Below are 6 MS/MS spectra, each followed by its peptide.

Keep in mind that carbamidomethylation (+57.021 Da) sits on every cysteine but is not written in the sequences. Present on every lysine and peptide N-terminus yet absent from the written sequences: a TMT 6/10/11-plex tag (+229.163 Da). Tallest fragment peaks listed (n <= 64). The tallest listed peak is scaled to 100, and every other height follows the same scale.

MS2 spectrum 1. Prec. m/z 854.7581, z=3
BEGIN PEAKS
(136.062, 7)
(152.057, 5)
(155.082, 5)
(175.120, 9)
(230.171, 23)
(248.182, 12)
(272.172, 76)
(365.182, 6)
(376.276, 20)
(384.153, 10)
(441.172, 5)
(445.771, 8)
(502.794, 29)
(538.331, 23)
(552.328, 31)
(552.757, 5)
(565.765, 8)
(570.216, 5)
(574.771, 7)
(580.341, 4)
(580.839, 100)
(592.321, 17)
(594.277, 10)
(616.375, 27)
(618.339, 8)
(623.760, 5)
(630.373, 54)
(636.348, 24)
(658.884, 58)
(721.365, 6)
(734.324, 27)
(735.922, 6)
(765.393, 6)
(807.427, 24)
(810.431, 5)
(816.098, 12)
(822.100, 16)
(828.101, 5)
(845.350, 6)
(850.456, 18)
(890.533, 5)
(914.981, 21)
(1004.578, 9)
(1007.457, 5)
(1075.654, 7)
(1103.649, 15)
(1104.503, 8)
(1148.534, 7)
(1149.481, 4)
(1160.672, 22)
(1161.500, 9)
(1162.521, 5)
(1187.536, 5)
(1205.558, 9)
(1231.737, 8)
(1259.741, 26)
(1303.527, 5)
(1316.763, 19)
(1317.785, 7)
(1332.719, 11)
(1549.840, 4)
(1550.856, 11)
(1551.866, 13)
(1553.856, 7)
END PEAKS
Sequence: KSSEGGVGVGPGGGDEPPTS[+79.9663]PR (95%)
Elemental formula: C99[13C]8H175N28[15N]2O40P
Mass error: -0.2 ppm
Protein's organism: Homo sapiens
What each peak is: {"175.120": "y1", "272.172": "y2", "734.324": "y6", "623.760": "y12²⁺", "1303.527": "y13", "890.533": "b4", "445.771": "b4²⁺", "1004.578": "b6", "502.794": "b6²⁺", "1103.649": "b7", "552.328": "b7²⁺", "1160.672": "b8", "580.839": "b8²⁺", "1259.741": "b9", "630.373": "b9²⁺", "1316.763": "b10", "658.884": "b10²⁺", "735.922": "b12²⁺", "850.456": "b15²⁺", "914.981": "b16²⁺", "636.348": "y6-H3PO4", "765.393": "y7-H3PO4", "845.350": "y7-H2O", "1148.534": "y12-H3PO4", "574.771": "y12-H3PO4²⁺", "1205.558": "y13-H3PO4", "1075.654": "a7", "1231.737": "a9", "822.100": "prec-H3PO4³⁺", "155.082": "GP internal", "384.153": "PGGGD internal", "230.171": "tag ion", "1317.785": "b10 isotope"}

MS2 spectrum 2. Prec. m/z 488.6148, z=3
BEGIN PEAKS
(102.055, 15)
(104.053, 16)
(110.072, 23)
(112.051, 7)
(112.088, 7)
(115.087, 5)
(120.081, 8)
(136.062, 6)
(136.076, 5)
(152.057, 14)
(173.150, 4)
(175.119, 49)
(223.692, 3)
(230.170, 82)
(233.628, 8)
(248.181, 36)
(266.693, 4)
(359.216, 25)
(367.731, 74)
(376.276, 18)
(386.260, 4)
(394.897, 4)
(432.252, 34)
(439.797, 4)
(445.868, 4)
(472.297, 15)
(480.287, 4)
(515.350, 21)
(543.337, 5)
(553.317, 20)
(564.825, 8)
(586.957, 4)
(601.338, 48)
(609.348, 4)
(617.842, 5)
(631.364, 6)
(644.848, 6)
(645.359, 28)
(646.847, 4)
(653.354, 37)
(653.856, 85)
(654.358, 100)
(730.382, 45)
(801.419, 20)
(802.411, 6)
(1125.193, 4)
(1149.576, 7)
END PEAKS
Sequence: EIEEAMKR (99%)
Elemental formula: C57[13C]8H112N14[15N]2O19S
Mass error: +0.4 ppm
Protein's organism: Homo sapiens
What each peak is: {"175.119": "y1", "266.693": "y2²⁺", "367.731": "y4²⁺", "432.252": "y5²⁺", "553.317": "y7²⁺", "359.216": "b1", "472.297": "b2", "601.338": "b3", "730.382": "b4", "801.419": "b5", "645.359": "b7²⁺", "515.350": "y2-NH3", "102.055": "imm E", "104.053": "imm M", "112.088": "imm R-NH3", "230.170": "tag ion", "802.411": "b5 isotope"}

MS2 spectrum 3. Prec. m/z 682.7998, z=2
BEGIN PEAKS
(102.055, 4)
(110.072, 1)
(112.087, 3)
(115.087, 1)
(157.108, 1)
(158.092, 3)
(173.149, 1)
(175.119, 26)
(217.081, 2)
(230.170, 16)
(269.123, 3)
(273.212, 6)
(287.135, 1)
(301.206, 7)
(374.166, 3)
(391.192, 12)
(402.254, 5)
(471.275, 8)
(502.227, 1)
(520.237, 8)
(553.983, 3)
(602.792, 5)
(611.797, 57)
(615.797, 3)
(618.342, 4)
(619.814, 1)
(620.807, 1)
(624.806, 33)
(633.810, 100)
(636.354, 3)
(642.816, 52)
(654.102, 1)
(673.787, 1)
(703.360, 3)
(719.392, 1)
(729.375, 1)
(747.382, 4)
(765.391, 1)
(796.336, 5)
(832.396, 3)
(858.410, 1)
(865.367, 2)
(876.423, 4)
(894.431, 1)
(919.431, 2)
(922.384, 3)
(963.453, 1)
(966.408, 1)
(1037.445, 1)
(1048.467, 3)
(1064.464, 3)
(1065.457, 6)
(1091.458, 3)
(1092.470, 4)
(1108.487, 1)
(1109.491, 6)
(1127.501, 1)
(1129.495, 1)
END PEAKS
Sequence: ATS[+79.9663]FEESER (99%)
Elemental formula: C51[13C]4H87N13[15N]O24P
Mass error: -0.7 ppm
Protein's organism: Homo sapiens
What each peak is: {"175.119": "y1", "391.192": "y3", "520.237": "y4", "301.206": "b1", "402.254": "b2", "157.108": "y1-H2O", "158.092": "y1-NH3", "287.135": "y2-NH3", "374.166": "y3-NH3", "502.227": "y4-H2O", "865.367": "y7-H3PO4", "966.408": "y8-H3PO4", "471.275": "b3-H3PO4", "618.342": "b4-H3PO4", "747.382": "b5-H3PO4", "876.423": "b6-H3PO4", "963.453": "b7-H3PO4", "273.212": "a1", "633.810": "prec-H3PO4²⁺", "673.787": "prec-H2O²⁺", "217.081": "ES internal", "102.055": "imm E", "112.087": "imm R-NH3", "230.170": "tag ion"}

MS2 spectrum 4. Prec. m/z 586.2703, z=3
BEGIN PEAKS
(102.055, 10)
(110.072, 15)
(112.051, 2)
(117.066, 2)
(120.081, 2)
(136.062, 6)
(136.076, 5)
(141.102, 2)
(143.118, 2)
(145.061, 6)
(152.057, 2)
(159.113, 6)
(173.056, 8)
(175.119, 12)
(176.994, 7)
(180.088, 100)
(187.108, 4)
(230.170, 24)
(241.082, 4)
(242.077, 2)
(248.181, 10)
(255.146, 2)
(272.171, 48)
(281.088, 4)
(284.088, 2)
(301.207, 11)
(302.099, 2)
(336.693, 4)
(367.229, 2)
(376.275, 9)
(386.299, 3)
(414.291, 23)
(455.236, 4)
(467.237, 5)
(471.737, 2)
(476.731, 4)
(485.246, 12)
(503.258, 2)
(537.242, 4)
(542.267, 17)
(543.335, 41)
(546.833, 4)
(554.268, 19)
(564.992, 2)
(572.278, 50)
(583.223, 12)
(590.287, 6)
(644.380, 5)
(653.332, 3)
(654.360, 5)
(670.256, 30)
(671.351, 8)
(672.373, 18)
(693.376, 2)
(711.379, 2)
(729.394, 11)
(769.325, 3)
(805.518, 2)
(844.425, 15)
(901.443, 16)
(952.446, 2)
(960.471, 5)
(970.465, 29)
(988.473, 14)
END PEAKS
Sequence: ALEEGDGSVSGSS[+79.9663]PR (95%)
Elemental formula: C65[13C]4H115N19[15N]O31P
Mass error: +0.6 ppm
Protein's organism: Homo sapiens
What each peak is: {"175.119": "y1", "272.171": "y2", "583.223": "y5", "670.256": "y6", "769.325": "y7", "301.207": "b1", "414.291": "b2", "543.335": "b3", "672.373": "b4", "729.394": "b5", "844.425": "b6", "901.443": "b7", "988.473": "b8", "255.146": "y2-NH3", "485.246": "y5-H3PO4", "572.278": "y6-H3PO4", "671.351": "y7-H3PO4", "654.360": "b4-H2O", "711.379": "b5-H2O", "970.465": "b8-H2O", "386.299": "a2", "644.380": "a4", "960.471": "a8", "117.066": "GS-CO internal", "145.061": "GS internal", "159.113": "SV-CO internal", "173.056": "GD internal", "187.108": "SV internal", "284.088": "EGD-H2O internal", "302.099": "EGD internal", "102.055": "imm E", "230.170": "tag ion"}

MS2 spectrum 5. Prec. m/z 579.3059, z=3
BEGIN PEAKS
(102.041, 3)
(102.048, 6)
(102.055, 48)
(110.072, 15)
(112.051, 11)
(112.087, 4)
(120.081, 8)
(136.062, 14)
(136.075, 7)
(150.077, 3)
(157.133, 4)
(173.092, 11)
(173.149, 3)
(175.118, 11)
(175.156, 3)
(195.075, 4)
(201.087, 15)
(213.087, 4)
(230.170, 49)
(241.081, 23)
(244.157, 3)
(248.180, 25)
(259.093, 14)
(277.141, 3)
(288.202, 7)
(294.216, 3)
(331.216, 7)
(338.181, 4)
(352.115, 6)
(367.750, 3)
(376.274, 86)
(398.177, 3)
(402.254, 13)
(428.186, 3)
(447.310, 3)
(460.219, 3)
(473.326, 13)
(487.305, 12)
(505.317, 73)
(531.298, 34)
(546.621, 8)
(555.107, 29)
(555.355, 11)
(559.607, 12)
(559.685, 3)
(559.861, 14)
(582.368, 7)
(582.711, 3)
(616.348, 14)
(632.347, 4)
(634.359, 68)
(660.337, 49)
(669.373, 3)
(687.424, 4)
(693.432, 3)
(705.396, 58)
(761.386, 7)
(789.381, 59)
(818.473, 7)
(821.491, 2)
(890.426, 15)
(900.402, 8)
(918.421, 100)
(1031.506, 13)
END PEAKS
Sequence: TAEEEELAEEK (99%)
Elemental formula: C68[13C]8H124N14[15N]2O29
Mass error: +1.7 ppm
Protein's organism: Homo sapiens
What each peak is: {"376.274": "y1", "505.317": "y2", "634.359": "y3", "705.396": "y4", "818.473": "y5", "331.216": "b1", "402.254": "b2", "531.298": "b3", "660.337": "b4", "789.381": "b5", "918.421": "b6", "1031.506": "b7", "487.305": "y2-H2O", "244.157": "y2-H2O²⁺", "616.348": "y3-H2O", "632.347": "a4", "761.386": "a5", "890.426": "a6", "173.092": "AE-CO internal", "201.087": "AE internal", "241.081": "EE-H2O internal", "259.093": "EE internal", "102.055": "imm E", "230.170": "tag ion"}

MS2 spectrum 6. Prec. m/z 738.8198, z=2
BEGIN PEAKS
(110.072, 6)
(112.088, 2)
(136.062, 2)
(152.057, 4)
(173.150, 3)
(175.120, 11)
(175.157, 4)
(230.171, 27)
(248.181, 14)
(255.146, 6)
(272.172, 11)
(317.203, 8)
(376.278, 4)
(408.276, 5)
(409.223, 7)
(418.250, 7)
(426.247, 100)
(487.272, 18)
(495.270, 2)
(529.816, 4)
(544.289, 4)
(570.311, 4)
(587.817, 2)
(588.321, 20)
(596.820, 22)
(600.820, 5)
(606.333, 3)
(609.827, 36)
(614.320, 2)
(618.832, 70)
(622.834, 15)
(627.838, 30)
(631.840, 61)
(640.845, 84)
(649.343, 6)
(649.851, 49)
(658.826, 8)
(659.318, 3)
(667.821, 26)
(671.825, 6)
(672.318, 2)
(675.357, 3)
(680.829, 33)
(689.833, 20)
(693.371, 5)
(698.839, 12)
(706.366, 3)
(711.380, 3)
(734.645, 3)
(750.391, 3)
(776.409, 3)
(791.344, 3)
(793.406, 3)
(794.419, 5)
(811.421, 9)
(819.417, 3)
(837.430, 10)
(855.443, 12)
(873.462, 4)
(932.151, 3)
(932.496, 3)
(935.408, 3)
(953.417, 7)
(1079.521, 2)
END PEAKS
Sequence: STS[+79.9663]TPTS[+79.9663]PGPR (95%)
Elemental formula: C52[13C]4H96N15[15N]O26P2
Mass error: -0.7 ppm
Protein's organism: Homo sapiens
What each peak is: {"175.120": "y1", "272.172": "y2", "426.247": "y4", "791.344": "y7", "317.203": "b1", "418.250": "b2", "255.146": "y2-NH3", "409.223": "y4-NH3", "495.270": "y5-H3PO4", "693.371": "y7-H3PO4", "794.419": "y8-H3PO4", "487.272": "b3-H3PO4", "588.321": "b4-H3PO4", "953.417": "b7-H3PO4", "689.833": "prec-H3PO4²⁺", "112.088": "imm R-NH3", "230.171": "tag ion"}

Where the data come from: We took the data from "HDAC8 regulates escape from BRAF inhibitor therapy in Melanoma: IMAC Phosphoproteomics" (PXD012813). The sample material stems from Homo sapiens. Acquisition was done on Q Exactive.